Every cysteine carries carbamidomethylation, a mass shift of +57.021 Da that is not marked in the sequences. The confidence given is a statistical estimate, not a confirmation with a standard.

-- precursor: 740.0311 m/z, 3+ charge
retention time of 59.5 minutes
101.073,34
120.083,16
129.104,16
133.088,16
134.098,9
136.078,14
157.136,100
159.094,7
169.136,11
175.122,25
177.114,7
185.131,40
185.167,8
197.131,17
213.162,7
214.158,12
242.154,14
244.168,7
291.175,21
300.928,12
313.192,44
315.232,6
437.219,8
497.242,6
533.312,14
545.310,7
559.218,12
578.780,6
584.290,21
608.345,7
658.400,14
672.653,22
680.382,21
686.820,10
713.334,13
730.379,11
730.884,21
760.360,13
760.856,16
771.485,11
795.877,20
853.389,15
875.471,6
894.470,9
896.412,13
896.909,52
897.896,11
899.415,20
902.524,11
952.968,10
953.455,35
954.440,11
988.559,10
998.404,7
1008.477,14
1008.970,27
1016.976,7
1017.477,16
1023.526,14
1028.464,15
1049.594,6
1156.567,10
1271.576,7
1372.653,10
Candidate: AIQLSN[+0.9840]AFTDKEWEFFDR - firm
Precursor error: +15.1 ppm
Intensity explained: 59%
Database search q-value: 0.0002
Fragment ions:
101.073,34 <imm. Q>
120.083,16 <imm. F>
129.104,16 <unassigned>
133.088,16 <unassigned>
134.098,9 <unassigned>
136.078,14 <unassigned>
157.136,100 <a2>
159.094,7 <imm. W>
169.136,11 <unassigned>
175.122,25 <y1>
177.114,7 <unassigned>
185.131,40 <b2>
185.167,8 <unassigned>
197.131,17 <unassigned>
213.162,7 <unassigned>
214.158,12 <int IQ-28>
242.154,14 <int IQ>
244.168,7 <unassigned>
291.175,21 <unassigned>
300.928,12 <unassigned>
313.192,44 <b3>
315.232,6 <unassigned>
437.219,8 <y3>
497.242,6 <unassigned>
533.312,14 <unassigned>
545.310,7 <unassigned>
559.218,12 <unassigned>
578.780,6 <y8^2>
584.290,21 <y4>
608.345,7 <unassigned>
658.400,14 <unassigned>
672.653,22 <unassigned>
680.382,21 <unassigned>
686.820,10 <y10^2>
713.334,13 <y5>
730.379,11 <unassigned>
730.884,21 <unassigned>
760.360,13 <y11^2>
760.856,16 <y11^2 isotope>
771.485,11 <unassigned>
795.877,20 <y12^2>
853.389,15 <y13^2>
875.471,6 <unassigned>
894.470,9 <unassigned>
896.412,13 <unassigned>
896.909,52 <y14^2>
897.896,11 <unassigned>
899.415,20 <y6>
902.524,11 <unassigned>
952.968,10 <unassigned>
953.455,35 <y15^2>
954.440,11 <unassigned>
988.559,10 <unassigned>
998.404,7 <unassigned>
1008.477,14 <y16-18^2>
1008.970,27 <y16-17^2>
1016.976,7 <unassigned>
1017.477,16 <y16^2>
1023.526,14 <unassigned>
1028.464,15 <y7>
1049.594,6 <unassigned>
1156.567,10 <y8>
1271.576,7 <y9>
1372.653,10 <unassigned>

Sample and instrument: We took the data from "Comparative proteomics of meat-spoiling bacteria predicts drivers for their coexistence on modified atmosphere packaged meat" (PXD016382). Sample conditions: material: bacterial cells; medium: meat simulation medium; time: exponential growth phase. Proteins were digested with trypsin. Recorded with HCD fragmentation (instrument: Q Exactive HF-X).